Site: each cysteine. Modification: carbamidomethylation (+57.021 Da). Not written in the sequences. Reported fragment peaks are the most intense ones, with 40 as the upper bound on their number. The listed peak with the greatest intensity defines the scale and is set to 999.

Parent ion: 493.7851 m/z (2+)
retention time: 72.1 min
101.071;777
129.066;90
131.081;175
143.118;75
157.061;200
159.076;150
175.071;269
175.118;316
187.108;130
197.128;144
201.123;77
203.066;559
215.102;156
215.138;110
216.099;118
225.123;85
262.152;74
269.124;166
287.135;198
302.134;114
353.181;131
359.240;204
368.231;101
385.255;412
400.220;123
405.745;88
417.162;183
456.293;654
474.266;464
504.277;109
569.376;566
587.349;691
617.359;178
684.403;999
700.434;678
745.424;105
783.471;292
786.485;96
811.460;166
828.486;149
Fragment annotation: 101.071 = Imm-Q, 131.081 = a2, 159.076 = b2, 175.118 = y1, 269.124 = b3-H2O, 287.135 = b3, 359.240 = y3, 400.220 = b4, 405.745 = y7-H2O²⁺, 474.266 = y4, 587.349 = y5, 700.434 = y6, 811.460 = y7-NH3, 828.486 = y7
First choice: ASQLIDLAR, almost certain
Formula: C42H75N13O14
Mass error: +0.0 ppm
Bonds covered: 6 of 8
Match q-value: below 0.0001
Neutral mass: 985.556 Da
Order not shown by the fragments: A1-S2, L7-A8
Further peaks fit a co-eluting peptide: SDVDLAPLR, charge 2, m/z 493.27; its peaks: 203.066 = b2, 302.134 = b3, 385.255 = y3, 417.162 = b4, 456.293 = y4, 569.376 = y5, 684.403 = y6, 783.471 = y7

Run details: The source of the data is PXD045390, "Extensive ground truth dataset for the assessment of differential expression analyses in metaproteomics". The proteins were cleaved with trypsin. Fragment spectra were generated by HCD and measured on Orbitrap Exploris 480.